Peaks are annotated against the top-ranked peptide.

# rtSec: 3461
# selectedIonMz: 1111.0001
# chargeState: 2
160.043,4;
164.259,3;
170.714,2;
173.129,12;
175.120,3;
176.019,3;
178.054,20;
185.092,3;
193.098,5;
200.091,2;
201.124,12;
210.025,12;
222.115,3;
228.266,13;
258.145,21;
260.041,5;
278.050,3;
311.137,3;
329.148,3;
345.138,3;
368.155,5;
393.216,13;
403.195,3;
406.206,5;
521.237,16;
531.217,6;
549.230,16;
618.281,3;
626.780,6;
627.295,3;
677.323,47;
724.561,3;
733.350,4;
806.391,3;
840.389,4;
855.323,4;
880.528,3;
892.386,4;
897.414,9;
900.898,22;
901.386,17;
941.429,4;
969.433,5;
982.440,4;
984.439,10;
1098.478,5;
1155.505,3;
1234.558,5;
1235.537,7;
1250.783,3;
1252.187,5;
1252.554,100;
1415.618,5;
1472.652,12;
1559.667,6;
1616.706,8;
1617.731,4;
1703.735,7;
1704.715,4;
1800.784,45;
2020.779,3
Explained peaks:
mz,ion
173.129,a2
175.120,y1
185.092,int PS
201.124,b2
258.145,b3
329.148,int PSGS
403.195,b4-H2O
406.206,y4
549.230,int PSGSGY
626.780,y13++
677.323,y7
840.389,y8
892.386,y19-NH3++
897.414,y9
900.898,y19++
969.433,b10
982.440,y20++
984.439,y10
1098.478,y11
1155.505,y12
1234.558,y13-H2O
1235.537,y13-NH3
1252.554,y13
1415.618,y14
1472.652,y15
1559.667,y16
1616.706,y17
1703.735,y18
1800.784,y19
Peptide matches:
  SLGYPSGSGYPGNSGYPSSGSSR	0.99
Elemental formula: C94H137N27O36 | Calculated monoisotopic mass: 2219.9720 Da | Precursor error: +6.2 ppm | Cleavages seen: 17 of 22 | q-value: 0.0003 | Neutral mass: 2219.986 Da | Order not shown by the fragments: S1-L2, P17-S19, G20-S22

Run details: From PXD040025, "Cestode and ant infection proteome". The sample analysed here came from Temnothorax nylanderi. Proteins were cut into peptides with trypsin. Instrument: Q Exactive HF, HCD.